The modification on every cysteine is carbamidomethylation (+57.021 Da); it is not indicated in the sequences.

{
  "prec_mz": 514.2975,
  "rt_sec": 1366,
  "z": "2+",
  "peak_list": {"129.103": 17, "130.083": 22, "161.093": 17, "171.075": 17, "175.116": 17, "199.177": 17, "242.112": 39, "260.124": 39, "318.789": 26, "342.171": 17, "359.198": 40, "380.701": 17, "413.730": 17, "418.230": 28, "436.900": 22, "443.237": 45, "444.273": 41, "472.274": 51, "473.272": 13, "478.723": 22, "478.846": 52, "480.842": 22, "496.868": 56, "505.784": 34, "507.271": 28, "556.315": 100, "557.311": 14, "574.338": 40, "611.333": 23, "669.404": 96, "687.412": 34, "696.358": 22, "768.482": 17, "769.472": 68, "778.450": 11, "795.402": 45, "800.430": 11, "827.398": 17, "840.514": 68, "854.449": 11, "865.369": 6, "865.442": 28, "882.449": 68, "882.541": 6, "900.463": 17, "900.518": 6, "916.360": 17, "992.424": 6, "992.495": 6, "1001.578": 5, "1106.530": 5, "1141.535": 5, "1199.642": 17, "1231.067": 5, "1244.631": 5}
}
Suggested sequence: STAVIIGNPR, probability 99%
Mods: none; Elemental formula: C44H78N14O14; Theoretical neutral mass: 1026.5822 Da; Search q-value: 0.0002; Stretches of unproven order: S1-A3, G7-P9
Assigned peaks: a2 (161.093) | b2-H2O (171.075) | y1 (175.116) | b3-H2O (242.112) | b3 (260.124) | b4 (359.198) | y4 (443.237) | b5 (472.274) | precursor-NH3²⁺ (505.784) | y5 (556.315) | y6 (669.404) | y7 (768.482)

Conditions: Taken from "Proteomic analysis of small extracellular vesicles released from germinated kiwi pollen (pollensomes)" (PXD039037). The sample analysed here came from Actinidia chinensis. Recorded for this sample: material: extracellular vesicles from pollen; treatment: germinated pollen; medium: germination medium (10% sucrose, boric acid, calcium nitrate). Proteins were cut into peptides with trypsin. The instrument was TripleTOF 6600.